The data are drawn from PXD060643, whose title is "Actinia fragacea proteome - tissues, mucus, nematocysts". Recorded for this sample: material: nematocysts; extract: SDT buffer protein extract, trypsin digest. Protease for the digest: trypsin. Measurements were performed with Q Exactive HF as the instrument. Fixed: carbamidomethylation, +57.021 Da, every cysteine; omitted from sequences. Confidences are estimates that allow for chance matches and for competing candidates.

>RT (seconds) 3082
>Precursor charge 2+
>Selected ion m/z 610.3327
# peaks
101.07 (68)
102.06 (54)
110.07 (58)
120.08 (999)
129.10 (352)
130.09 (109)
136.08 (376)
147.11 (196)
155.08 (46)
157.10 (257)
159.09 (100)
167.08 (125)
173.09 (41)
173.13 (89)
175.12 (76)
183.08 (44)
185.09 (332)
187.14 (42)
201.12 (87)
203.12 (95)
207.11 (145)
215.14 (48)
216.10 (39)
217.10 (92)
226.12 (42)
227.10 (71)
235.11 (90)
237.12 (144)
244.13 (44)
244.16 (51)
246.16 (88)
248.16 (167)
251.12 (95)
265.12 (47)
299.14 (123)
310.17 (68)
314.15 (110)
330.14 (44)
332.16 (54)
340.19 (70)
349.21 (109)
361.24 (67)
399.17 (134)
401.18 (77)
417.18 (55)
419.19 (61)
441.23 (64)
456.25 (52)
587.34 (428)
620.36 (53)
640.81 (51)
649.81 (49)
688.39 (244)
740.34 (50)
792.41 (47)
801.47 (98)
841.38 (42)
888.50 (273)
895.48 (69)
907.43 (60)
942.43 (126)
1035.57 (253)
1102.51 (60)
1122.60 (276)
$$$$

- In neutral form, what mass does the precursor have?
  1218.651 Da, calculated as (m/z − 1.00728) × 2.

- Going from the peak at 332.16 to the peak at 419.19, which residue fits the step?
  Peak-to-peak difference 87.03; matches serine (S), residue mass 87.03.

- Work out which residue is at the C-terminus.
  Lysine (K)

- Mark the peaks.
  102.06 = imm(E), 120.08 = imm(F), 129.10 = y1-H2O, 130.09 = y1-NH3, 147.11 = y1, 157.10 = a2, 167.08 = b2-H2O, 173.13 = internal SI-CO, 185.09 = b2, 187.14 = internal IT-CO, 201.12 = internal SI, 207.11 = internal SF-CO, 215.14 = internal IT, 217.10 = internal SF-H2O, 227.10 = internal PE, 235.11 = internal SF, 248.16 = y2, 314.15 = b3-H2O, 332.16 = b3, 340.19 = internal PEL, 361.24 = y3, 401.18 = b4-H2O, 419.19 = b4, 441.23 = internal ITPE, 587.34 = y5, 688.39 = y6, 801.47 = y7, 888.50 = y8, 1035.57 = y9, 1122.60 = y10

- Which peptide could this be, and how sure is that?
    PSFSITPELTK (99%)

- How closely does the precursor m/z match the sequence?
  Taking 610.3321 as the calculated m/z, the error equals +1.0 ppm.

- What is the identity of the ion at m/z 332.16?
  Peak at m/z 332.16, assigned b3: the first 3 residues (PSF), charge 1+.

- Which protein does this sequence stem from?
  Uncharacterized protein LOC116292758 (LOC116292758, A0A6P8HTF7, Actinia tenebrosa), residues 2333 to 2343.

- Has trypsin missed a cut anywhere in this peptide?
  No site was missed.